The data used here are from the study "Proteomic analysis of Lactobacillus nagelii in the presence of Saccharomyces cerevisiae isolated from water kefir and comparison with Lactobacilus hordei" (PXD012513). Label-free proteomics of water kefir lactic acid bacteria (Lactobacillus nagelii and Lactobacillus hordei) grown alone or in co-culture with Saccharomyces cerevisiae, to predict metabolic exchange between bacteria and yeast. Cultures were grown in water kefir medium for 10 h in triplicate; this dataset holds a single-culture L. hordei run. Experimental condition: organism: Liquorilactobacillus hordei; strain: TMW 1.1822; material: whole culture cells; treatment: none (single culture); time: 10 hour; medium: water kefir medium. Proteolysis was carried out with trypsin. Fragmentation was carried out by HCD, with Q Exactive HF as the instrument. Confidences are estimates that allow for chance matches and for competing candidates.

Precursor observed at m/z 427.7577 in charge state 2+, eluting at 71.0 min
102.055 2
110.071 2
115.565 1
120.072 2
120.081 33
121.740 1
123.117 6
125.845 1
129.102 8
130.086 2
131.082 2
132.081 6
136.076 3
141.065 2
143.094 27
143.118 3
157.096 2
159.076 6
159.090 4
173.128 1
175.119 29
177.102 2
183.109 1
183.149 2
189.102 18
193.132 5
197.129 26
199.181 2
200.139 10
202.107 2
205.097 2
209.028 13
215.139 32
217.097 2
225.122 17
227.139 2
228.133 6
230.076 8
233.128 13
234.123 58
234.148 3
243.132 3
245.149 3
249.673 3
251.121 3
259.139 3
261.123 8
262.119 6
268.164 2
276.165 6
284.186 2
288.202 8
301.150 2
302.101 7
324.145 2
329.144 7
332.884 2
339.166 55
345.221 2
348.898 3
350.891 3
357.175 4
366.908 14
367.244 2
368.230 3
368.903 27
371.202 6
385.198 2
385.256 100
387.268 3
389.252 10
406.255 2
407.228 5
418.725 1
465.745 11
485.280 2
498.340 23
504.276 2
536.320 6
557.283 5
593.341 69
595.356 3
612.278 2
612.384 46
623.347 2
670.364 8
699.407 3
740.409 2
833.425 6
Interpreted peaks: y1 +R at 175.119, y2 +I at 288.202, y3 +P at 385.256, y4 +L at 498.340, y4(2+) at 249.673, y5 +N at 612.384, b2 +EL at 243.132, b3 +N at 357.175, y3-H2O at 367.244, y3-NH3 at 368.230, y5-NH3 at 595.356, b2-H2O at 225.122, b3-H2O at 339.166, a1 at 102.055, a2 at 215.139
Putative IDs:
1. ELNLPIR (confidence 99%)
Modifications: none
Formula: C38H67N11O11
Calculated mass: 853.5022 Da
Precursor mass error: -1.5 ppm
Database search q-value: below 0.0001
Neutral mass: 853.501 Da